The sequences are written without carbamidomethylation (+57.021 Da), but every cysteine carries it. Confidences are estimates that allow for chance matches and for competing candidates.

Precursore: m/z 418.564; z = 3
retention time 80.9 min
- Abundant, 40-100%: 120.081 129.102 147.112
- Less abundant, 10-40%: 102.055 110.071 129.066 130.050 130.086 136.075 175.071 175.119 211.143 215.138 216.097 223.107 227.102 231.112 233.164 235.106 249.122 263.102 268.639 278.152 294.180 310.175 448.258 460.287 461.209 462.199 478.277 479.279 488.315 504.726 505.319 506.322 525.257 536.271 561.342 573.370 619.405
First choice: FKIEISPEYK
Probability correct: 0.65
Also possible: none in contention
Peak identities: y1 at 147.11; y2 at 310.18; y4 at 536.27; y4^2+ at 268.64; y1-18 at 129.10; y1-17 at 130.09; Imm-E at 102.06; Imm-F at 120.08; Imm-Y at 136.08

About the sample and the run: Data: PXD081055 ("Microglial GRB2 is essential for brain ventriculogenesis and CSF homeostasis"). The sample was sourced from Mus musculus. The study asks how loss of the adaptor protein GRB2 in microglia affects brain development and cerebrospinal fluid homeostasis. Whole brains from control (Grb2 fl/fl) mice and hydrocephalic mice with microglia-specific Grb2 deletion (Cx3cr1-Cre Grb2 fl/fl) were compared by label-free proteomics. Recorded for this sample: material: whole brain; genotype: wild type (Grb2 fl/fl control). The protease used was trypsin. The measurements used Q Exactive Plus as the mass spectrometer and HCD for fragmentation.